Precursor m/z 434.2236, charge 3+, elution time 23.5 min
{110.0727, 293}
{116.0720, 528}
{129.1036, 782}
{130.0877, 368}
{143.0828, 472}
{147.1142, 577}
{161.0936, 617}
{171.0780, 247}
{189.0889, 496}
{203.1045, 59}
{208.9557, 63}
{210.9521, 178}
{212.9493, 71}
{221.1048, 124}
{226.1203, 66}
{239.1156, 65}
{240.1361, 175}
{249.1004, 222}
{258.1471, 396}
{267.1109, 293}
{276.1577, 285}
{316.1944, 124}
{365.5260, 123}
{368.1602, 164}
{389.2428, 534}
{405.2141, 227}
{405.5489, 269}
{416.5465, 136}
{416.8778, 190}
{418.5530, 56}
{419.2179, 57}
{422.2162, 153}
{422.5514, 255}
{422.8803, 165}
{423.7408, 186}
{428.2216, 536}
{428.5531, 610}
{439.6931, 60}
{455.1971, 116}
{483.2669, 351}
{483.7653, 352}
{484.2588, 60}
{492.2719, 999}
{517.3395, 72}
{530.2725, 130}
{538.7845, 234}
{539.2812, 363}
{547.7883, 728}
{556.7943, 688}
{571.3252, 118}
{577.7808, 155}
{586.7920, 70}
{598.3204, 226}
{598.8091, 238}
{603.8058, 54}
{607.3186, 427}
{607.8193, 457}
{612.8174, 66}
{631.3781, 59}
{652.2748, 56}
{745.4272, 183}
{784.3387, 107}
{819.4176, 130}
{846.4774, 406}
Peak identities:
* 492.2719 = y8++
* 129.1036 = y1-H2O+
* 547.7883 = y9-H2O++
* 556.7943 = y9++
* 161.0936 = a2+
* 428.5531 = precursor-NH3+++
* 147.1142 = y1+
* 428.2216 = precursor-H2O+++
* 389.2428 = y3+
* 189.0889 = b2+
* 607.8193 = y10++ iso1
* 607.3186 = y10++
* 846.4774 = y7+
* 258.1471 = y2-H2O+
* 130.0877 = y1-NH3+
* 483.7653 = y8-H2O++ iso1
* 483.2669 = y8-H2O++
* 110.0727 = immonium H
* 267.1109 = internal-EH
* 276.1577 = y2+
* 405.5489 = y10+++ iso1
* 171.0780 = b2-H2O+
* 598.8091 = y10-NH3++
* 405.2141 = y10+++
* 249.1004 = internal-EH-H2O
* 423.7408 = y7++
* 745.4272 = y6+
* 368.1602 = internal-TEH
* 577.7808 = b10++
* 316.1944 = y5++
* 221.1048 = internal-HT-H2O
* 455.1971 = b4+
* 517.3395 = y4+
* 239.1156 = internal-HT
* 631.3781 = y5+
* 652.2748 = b6-H2O+
Peptide matches:
1. STEHTNNKIEK (confidence 99%)
Molecular formula: C53H89N17O21
Precursor mass error: +5.4 ppm
Share of listed intensity explained: 74%
Protein: Tumor necrosis factor receptor superfamily member 8 (TNFRSF8, P28908)
Protein positions: 506-516
Species: Homo sapiens
Precursor neutral mass: 1299.649 Da

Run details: Species of origin: Homo sapiens. The data were collected using HCD fragmentation.